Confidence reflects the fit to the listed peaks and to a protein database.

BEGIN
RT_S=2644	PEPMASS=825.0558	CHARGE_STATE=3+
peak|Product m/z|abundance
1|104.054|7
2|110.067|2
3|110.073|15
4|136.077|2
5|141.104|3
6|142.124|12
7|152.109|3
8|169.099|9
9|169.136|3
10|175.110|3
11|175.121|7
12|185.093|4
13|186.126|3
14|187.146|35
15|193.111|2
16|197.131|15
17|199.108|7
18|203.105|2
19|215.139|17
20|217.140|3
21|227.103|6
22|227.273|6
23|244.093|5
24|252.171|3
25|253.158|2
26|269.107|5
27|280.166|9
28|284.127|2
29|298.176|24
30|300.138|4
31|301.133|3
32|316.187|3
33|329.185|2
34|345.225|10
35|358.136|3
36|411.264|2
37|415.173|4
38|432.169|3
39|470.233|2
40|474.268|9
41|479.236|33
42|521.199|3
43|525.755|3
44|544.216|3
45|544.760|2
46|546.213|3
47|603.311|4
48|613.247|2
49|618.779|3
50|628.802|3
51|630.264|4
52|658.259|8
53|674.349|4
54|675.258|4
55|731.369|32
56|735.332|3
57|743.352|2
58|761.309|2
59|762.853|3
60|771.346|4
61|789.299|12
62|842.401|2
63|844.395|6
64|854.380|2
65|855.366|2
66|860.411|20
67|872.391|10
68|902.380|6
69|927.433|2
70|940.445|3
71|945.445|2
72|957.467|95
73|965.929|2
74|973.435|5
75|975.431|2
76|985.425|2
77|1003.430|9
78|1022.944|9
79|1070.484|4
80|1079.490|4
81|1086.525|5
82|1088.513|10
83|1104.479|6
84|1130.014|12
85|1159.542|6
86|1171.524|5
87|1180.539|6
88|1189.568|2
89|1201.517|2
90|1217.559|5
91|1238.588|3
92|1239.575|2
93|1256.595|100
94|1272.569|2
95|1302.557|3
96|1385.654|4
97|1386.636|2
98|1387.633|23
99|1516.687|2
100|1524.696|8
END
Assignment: ITTLNENYHMPAMPEGAEEGIR
ID confidence: 99%
Modifications: none
Intensity explained: 80%
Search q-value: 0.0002
Neutral mass: 2472.146 Da
Termini: one end was not made by the enzyme
Residues the ladder does not order: E6-Y8, G20-I21
Annotated peaks:
* 1256.595 = y12
* 957.467 = y9
* 187.146 = a2
* 479.236 = y9++
* 731.369 = y7
* 298.176 = b3-H2O
* 1387.633 = y13
* 860.411 = y8
* 215.139 = b2
* 197.131 = b2-H2O
* 110.073 = imm(H)
* 1130.014 = y20++
* 1088.513 = y10
* 345.225 = y3
* 1022.944 = y18++
* 169.099 = int. PA
* 474.268 = y4
* 1524.696 = y14
* 175.121 = y1
* 199.108 = int. PE-CO
* 104.054 = imm(M)
* 1159.542 = y11
* 1180.539 = y21++
* 227.103 = int. PE
* 269.107 = int. HM
* 1086.525 = b9
* 1217.559 = b10
* 1171.524 = y21-H2O++
* 244.093 = int. NE
* 300.138 = int. MPA
* 1079.490 = y19++
* 415.173 = int. NYH
* 185.093 = int. TT-H2O
* 1385.654 = b12
* 603.311 = y5
* 674.349 = y6
* 546.213 = int. NYHM
* 358.136 = int. NEN
* 940.445 = y9-NH3
* 628.802 = y12++
* 544.216 = int. ENYH
* 141.104 = int. PA-CO
* 432.169 = int. YHM
* 1238.588 = y12-H2O
* 316.187 = b3
* 762.853 = y14++
* 175.110 = int. TT-CO
* 521.199 = int. NENY
* 301.133 = int. YH
* 965.929 = y17++
* 470.233 = y9-H2O++
* 136.077 = imm(Y)
* 544.760 = y10++
* 411.264 = b4-H2O
* 613.247 = int. PEGAEE
* 329.185 = int. TLN
* 1516.687 = b13
* 203.105 = int. TT
* 1239.575 = y12-NH3
* 842.401 = y8-H2O
* 1189.568 = a10

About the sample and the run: Cleavage enzyme: trypsin. The experiment used HCD for fragmentation.